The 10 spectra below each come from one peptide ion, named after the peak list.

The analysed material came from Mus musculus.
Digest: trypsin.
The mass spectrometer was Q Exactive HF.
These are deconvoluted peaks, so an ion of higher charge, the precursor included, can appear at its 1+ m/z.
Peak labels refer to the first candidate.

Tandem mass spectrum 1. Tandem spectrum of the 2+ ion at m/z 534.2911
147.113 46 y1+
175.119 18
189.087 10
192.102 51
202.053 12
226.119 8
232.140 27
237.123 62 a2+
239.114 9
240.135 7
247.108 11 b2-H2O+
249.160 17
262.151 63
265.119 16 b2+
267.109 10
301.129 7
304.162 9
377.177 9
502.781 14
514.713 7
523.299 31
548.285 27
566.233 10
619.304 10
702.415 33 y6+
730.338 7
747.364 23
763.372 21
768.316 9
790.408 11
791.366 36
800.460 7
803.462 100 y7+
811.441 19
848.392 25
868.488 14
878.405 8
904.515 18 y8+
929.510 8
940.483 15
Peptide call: YTTTQQVVK
Confidence in the match: 99%
Chemical formula: C47H78N12O16
Monoisotopic mass: 1066.5659 Da
Order not shown by the fragments: T4-V8

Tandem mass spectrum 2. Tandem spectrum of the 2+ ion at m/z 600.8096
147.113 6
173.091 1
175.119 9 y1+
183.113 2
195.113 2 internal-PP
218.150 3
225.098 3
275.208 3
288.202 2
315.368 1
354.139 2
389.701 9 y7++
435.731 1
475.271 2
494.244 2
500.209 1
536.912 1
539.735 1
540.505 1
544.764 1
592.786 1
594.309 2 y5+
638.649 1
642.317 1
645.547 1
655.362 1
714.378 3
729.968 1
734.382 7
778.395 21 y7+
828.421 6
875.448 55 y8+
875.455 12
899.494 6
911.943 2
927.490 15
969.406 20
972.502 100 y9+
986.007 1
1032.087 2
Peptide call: LDPPPSPHANR
Confidence in the match: 99%
Chemical formula: C52H81N17O16
Monoisotopic mass: 1199.6047 Da
Order not shown by the fragments: L1-D2, P5-S6, P7-N10

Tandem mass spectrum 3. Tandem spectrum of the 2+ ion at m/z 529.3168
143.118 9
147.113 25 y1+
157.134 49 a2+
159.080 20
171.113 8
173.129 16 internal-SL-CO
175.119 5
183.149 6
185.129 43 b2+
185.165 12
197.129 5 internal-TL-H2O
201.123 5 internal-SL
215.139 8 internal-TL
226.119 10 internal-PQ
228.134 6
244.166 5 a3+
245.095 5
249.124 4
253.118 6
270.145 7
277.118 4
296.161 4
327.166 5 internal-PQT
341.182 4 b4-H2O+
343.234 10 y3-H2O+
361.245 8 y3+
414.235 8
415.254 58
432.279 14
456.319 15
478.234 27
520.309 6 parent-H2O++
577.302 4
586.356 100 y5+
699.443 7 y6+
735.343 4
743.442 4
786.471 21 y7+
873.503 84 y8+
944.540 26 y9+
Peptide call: LASSLPQTLK
Confidence in the match: 99%
Chemical formula: C47H84N12O15
Monoisotopic mass: 1056.6179 Da
Order not shown by the fragments: P6-Q7, T8-L9

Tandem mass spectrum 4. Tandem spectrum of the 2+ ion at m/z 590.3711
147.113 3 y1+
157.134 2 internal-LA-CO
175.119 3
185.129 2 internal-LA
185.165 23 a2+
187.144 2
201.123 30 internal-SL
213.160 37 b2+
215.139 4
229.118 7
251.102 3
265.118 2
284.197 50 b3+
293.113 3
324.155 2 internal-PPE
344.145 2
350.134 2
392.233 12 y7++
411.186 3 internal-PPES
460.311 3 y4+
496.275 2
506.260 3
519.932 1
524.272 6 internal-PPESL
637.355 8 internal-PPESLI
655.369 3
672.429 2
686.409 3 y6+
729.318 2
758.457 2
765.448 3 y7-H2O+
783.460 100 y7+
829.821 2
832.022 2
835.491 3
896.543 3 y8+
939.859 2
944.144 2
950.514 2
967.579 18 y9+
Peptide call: VLALPPESLIK
Confidence in the match: 99%
Chemical formula: C56H98N12O15
Monoisotopic mass: 1178.7275 Da
Order not shown by the fragments: V1-L2, P6-E7, S8-I10

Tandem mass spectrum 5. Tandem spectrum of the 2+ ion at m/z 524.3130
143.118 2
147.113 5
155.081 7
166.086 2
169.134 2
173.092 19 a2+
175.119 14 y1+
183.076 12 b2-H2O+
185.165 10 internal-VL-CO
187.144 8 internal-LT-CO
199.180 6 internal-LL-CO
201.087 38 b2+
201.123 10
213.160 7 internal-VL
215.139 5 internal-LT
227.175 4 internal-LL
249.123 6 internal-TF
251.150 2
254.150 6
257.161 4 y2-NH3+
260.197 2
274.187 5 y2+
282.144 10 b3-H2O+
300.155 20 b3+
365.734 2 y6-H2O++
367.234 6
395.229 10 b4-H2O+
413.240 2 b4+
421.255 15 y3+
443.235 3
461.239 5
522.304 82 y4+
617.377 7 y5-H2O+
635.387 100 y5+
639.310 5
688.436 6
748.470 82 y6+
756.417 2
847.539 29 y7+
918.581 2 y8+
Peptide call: EAVLLTFVR
Confidence in the match: 99%
Chemical formula: C49H82N12O13
Monoisotopic mass: 1046.6124 Da
Order not shown by the fragments: none

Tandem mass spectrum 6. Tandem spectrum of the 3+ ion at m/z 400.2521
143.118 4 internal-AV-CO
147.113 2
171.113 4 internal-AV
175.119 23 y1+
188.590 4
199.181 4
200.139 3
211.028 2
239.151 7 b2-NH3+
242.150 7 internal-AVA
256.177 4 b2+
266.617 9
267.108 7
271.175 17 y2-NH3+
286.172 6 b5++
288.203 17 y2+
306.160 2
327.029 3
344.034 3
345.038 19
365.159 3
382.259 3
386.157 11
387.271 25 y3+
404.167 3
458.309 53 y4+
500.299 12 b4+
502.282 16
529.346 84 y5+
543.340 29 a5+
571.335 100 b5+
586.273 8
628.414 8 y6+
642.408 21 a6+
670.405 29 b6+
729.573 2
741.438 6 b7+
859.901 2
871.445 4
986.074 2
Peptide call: VRPFAVAAVLR
Confidence in the match: 99%
Chemical formula: C56H95N17O12
Monoisotopic mass: 1197.7346 Da
Order not shown by the fragments: V1-R2, P3-F4

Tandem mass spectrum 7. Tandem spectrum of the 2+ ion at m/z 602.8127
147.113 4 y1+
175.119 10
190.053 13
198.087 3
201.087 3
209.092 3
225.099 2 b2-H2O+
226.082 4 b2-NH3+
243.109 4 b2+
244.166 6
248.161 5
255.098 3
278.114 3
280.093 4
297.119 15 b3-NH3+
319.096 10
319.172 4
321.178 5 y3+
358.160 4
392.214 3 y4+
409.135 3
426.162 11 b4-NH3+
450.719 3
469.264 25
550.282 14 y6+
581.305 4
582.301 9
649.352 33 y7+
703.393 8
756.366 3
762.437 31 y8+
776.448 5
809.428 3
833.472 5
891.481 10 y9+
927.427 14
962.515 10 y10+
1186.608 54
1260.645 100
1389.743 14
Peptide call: QNAEIVSAASSK
Confidence in the match: 99%
Chemical formula: C49H85N15O20
Monoisotopic mass: 1203.6095 Da
Order not shown by the fragments: Q1-N2, S7-A8

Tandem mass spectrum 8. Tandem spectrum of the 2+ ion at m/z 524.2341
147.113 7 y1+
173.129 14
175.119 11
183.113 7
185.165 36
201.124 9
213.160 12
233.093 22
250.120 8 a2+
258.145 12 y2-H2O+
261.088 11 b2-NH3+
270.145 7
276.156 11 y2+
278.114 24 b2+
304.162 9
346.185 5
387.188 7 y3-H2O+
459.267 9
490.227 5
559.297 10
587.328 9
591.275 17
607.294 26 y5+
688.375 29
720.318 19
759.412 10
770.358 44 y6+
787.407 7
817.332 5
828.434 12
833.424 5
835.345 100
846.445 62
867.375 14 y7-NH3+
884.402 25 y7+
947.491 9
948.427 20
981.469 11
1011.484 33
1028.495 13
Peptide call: YNYTTEEK
Confidence in the match: 99%
Chemical formula: C46H66N10O18
Monoisotopic mass: 1046.4557 Da
Order not shown by the fragments: T4-E6

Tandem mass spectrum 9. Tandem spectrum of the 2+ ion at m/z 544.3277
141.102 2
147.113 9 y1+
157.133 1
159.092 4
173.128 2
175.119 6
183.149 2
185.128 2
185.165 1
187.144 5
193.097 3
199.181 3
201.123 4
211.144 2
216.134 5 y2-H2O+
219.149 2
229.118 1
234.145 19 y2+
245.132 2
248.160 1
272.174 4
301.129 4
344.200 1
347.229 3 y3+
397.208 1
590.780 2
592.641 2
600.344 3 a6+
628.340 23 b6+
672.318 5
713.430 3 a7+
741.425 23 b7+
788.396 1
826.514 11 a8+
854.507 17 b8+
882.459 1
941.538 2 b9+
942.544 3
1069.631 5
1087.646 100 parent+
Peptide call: RASLAELISK
Confidence in the match: 90%
Chemical formula: C47H86N14O15
Monoisotopic mass: 1086.6397 Da
Order not shown by the fragments: R1-E6

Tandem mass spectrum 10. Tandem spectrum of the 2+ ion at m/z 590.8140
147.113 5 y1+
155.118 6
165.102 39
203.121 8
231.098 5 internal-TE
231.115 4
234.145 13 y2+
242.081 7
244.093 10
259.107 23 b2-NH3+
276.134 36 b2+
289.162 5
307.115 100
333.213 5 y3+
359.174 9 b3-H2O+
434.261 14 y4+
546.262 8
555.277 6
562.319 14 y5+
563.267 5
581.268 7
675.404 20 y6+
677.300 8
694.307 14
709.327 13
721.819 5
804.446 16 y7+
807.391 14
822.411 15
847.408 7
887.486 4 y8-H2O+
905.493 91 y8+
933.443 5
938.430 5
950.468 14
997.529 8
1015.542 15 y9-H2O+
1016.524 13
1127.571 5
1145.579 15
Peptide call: FQTEIQTVSK
Confidence in the match: 99%
Chemical formula: C52H85N13O18
Monoisotopic mass: 1179.6136 Da
Order not shown by the fragments: F1-Q2